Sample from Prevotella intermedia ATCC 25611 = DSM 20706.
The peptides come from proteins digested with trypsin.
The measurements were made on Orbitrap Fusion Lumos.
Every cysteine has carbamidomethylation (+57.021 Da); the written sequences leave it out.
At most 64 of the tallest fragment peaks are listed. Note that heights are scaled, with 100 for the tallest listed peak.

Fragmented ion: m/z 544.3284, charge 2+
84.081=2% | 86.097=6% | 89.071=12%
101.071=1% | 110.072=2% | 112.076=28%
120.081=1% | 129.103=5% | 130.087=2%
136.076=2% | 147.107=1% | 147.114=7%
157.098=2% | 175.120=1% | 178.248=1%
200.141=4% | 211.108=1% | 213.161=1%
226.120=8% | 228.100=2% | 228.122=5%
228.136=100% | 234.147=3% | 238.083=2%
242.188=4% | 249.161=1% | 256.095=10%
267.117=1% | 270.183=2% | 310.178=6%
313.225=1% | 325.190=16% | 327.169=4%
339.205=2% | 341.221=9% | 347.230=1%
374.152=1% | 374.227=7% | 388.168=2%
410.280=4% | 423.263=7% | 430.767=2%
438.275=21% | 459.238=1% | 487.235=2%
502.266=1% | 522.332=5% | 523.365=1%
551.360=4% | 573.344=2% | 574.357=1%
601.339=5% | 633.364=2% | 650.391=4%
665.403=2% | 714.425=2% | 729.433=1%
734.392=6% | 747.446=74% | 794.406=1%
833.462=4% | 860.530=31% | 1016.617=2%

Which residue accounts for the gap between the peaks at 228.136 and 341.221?
Gap of 113.085 observed, consistent with residue mass 113.084 for leucine or isoleucine (L/I).

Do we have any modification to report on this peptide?
Yes, the peptide carries formylation on K2.

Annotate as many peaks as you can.
- 147.11: y1
- 310.18: y2
- 423.26: y3
- 522.33: y4
- 650.39: y5
- 747.45: y6
- 374.23: y6++
- 860.53: y7
- 430.77: y7++
- 1016.62: y8
- 228.14: b2
- 341.22: b3
- 438.28: b4
- 665.40: b6
- 129.10: y1-H2O
- 130.09: y1-NH3
- 633.36: y5-NH3
- 211.11: b2-NH3
- 200.14: a2
- 313.23: a3
- 410.28: a4
- 213.16: internal VI
- 226.12: internal PQ
- 242.19: internal K[+27.9949]L-CO
- 270.18: internal K[+27.9949]L
- 325.19: internal PQV
- 339.21: internal LPQ
- 601.34: internal PQVIY
- 84.08: Imm-K-NH3
- 86.10: Imm-L/I
- 101.07: Imm-Q
- 136.08: Imm-Y

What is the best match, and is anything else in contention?
AK[+27.9949]LPQVIYK (very likely)